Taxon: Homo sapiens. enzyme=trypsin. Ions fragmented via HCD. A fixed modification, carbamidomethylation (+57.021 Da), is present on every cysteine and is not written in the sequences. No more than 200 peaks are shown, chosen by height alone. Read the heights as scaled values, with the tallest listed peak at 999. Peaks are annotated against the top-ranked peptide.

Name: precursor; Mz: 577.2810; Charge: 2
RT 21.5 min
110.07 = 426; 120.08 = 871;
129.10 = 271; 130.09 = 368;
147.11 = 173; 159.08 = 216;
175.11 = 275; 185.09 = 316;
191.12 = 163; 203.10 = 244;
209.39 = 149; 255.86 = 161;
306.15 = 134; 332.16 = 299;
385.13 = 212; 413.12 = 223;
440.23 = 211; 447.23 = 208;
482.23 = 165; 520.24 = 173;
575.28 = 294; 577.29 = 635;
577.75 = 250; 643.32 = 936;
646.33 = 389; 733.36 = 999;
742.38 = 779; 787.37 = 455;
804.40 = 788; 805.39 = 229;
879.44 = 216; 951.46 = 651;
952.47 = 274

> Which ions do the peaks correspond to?
  447.23 y5
  575.28 y6 +Q
  646.33 y7 +A
  733.36 y8 +S
  804.40 y9 +A
  951.46 y10 +F
  203.10 b2 +TT
  787.37 y9-NH3
  185.09 b2-H2O
  332.16 b3-H2O
  175.11 a2
  159.08 AS internal
  120.08 immonium F
  805.39 y9 M+1
  952.47 y10 M+1

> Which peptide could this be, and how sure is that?
TTFASAQGTGGR
How sure: 99%
Other contenders: none